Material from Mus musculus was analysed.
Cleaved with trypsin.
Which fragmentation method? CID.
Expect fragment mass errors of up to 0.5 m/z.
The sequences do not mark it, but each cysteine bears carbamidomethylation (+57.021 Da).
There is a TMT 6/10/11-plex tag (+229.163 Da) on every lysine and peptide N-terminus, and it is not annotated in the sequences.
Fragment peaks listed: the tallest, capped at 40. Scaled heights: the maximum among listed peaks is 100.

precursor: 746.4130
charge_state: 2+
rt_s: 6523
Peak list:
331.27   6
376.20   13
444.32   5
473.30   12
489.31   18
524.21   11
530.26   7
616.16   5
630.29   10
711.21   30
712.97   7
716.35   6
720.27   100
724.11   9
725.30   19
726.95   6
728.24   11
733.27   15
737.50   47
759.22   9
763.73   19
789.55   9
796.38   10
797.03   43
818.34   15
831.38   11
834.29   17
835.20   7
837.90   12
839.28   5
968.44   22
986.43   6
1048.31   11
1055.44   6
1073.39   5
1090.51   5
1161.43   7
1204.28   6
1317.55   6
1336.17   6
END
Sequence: TLWENLSMIR
Assignment confidence: 0.99
Modifications: only the fixed ones
Precursor mass error: -0.3 ppm
Backbone bonds with an ion: 8 of 9
Source protein: DNA-binding protein SATB1 (Satb1, Q60611)
Location: 544-553
Taxon: Mus musculus
Order not shown by the fragments: N5-L6
Peak identities: 737.50 is parent-H2O++; 968.44 is b6-H2O; 733.27 is y6; 1048.31 is y8; 630.29 is b3; 759.22 is b4; 1161.43 is y9; 1317.55 is b9; 986.43 is b6; 716.35 is y6-NH3; 1055.44 is b7-H2O; 1204.28 is b8; 331.27 is b1; 444.32 is b2; 1073.39 is b7